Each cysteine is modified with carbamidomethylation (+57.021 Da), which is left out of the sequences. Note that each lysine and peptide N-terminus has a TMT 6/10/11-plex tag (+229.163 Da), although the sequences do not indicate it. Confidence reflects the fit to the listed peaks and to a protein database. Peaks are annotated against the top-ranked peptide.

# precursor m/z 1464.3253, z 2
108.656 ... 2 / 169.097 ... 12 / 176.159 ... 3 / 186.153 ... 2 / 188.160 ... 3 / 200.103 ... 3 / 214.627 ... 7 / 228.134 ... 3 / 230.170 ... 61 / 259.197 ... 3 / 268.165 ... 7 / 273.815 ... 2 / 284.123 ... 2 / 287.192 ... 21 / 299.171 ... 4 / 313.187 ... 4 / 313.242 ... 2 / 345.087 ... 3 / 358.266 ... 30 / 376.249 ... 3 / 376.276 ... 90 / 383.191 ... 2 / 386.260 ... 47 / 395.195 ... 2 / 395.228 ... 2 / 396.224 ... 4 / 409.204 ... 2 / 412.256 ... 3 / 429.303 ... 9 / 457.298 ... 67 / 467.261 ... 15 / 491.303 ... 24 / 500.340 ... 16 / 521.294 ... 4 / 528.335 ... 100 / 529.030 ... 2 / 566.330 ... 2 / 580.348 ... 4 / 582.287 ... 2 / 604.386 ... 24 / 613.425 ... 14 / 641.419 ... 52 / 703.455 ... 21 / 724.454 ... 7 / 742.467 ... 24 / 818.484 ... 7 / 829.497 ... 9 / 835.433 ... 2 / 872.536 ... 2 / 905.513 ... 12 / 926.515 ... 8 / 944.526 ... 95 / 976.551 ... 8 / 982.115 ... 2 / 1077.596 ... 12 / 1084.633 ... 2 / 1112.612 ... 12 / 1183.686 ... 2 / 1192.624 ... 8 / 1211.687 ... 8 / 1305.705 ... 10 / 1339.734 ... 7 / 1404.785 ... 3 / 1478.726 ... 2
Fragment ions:
- 169.097: int PA
- 200.103: int QA
- 228.134: int VQ
- 230.170: whole tag
- 259.197: a1
- 268.165: int PAV
- 284.123: int DPA
- 287.192: b1
- 299.171: int AVQ
- 313.187: int QAI
- 358.266: a2
- 376.276: y1
- 383.191: int DPAV
- 386.260: b2
- 396.224: int PAVQ
- 412.256: int VQAI
- 429.303: a3
- 457.298: b3
- 467.261: int PAVQA
- 491.303: y2
- 500.340: a4
- 528.335: b4
- 580.348: int PAVQAI
- 604.386: y3
- 613.425: a5
- 641.419: b5
- 703.455: y4
- 724.454: b6-H2O
- 742.467: b6
- 818.484: y5
- 829.497: b7
- 905.513: y6
- 926.515: b8-H2O
- 944.526: b8
- 976.551: y7
- 1077.596: y8
- 1112.612: b10
- 1183.686: a11
- 1192.624: y9
- 1211.687: b11
- 1305.705: y10
- 1339.734: b12
- 1404.785: y11
Possible identities:
1) GVAALTSDPAVQAIVLDTASDVLDK - 99%
Molecular formula: C123[13C]8H221N29[15N]2O43; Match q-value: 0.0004; Protein match: Talin-1 (Tln1, P26039); Location: 1137-1161; Observed mass: 2926.636 Da

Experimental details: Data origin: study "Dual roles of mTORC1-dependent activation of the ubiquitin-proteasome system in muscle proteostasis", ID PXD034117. Derived from Mus musculus. Sample conditions: material: skeletal muscle. Proteolytic enzyme: trypsin. Spectra from Q Exactive HF.